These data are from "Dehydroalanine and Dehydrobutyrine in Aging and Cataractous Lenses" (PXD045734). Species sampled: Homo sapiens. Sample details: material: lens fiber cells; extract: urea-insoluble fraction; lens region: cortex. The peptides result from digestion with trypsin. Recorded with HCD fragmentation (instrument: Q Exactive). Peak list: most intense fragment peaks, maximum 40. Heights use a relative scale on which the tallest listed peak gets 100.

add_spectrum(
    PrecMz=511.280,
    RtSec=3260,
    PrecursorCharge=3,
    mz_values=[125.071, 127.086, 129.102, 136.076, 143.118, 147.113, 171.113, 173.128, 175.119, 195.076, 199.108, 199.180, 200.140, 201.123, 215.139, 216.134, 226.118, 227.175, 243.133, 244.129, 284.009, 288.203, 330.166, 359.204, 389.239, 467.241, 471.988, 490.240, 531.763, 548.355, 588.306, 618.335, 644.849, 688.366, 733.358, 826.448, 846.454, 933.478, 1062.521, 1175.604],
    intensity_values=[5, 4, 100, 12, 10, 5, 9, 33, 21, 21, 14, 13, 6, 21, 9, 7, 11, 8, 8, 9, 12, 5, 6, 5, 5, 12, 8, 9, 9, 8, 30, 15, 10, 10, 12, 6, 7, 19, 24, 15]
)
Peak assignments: y1 at 175.12 | y3 at 490.24 | y4 at 618.34 | y5 at 733.36 | y6 at 846.45 | y7 at 933.48 | y7++ at 467.24 | y8 at 1062.52 | y8++ at 531.76 | y9 at 1175.60 | y9++ at 588.31 | y10++ at 644.85 | y11++ at 688.37 | b2 at 244.13 | b2-H2O at 226.12 | a1 at 129.10 | a2 at 216.13 | int SI-CO at 173.13 | int IL-CO at 199.18 | int SI at 201.12 | int LE-CO at 215.14 | int IL at 227.18 | int LE at 243.13 | int LES at 330.17
First choice: (cam)-VSILESLDKWER
Chance of being right: 85%
Modifications: carbamidomethylation on the N-terminus | Calculated monoisotopic mass: 1530.8042 Da | Cleavages seen: 10 of 11 | Protein's organism: Homo sapiens | Measured neutral mass: 1530.818 Da